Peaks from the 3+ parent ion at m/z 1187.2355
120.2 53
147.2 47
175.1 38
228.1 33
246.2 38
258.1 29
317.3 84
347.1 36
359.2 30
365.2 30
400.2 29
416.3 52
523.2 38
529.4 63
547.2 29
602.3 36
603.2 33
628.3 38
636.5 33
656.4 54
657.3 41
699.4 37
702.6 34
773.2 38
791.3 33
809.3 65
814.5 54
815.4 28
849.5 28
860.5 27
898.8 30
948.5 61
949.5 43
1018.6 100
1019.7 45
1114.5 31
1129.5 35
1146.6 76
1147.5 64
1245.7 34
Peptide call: SSATAEDM(ox)PDASFAGQQETFLNVQGFDAVLVAVK
Assignment confidence: fairly high
Could also be: none close
Elemental formula: C155H239N39O55S
Calculated monoisotopic mass: 3558.6824 Da
Mass error: +0.6 ppm
Share of listed intensity explained: 62%
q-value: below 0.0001
Measured neutral mass: 3558.685 Da
Assignments:
120.2 → Imm-F
147.2 → y1
175.1 → b2
228.1 → b3-H2O or y2-H2O
246.2 → y2
317.3 → y3
347.1 → b4
400.2 → b5-H2O
416.3 → y4
529.4 → y5
547.2 → b6
628.3 → y6
699.4 → y7
791.3 → b8-H2O
809.3 → b8
814.5 → y8
815.4 → y8 isotope
1018.6 → y10
1019.7 → y10 isotope
1146.6 → y11
1147.5 → y11 isotope
1245.7 → y12

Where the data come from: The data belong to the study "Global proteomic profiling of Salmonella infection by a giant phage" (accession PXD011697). Sample conditions: organism: Salmonella enterica serovar Typhimurium; material: cells; medium: M9CA medium with glucose. Digestion: trypsin. The mass spectrometer used for acquisition was Orbitrap Fusion Lumos. The fragment scans are low resolution (about ±0.5 m/z).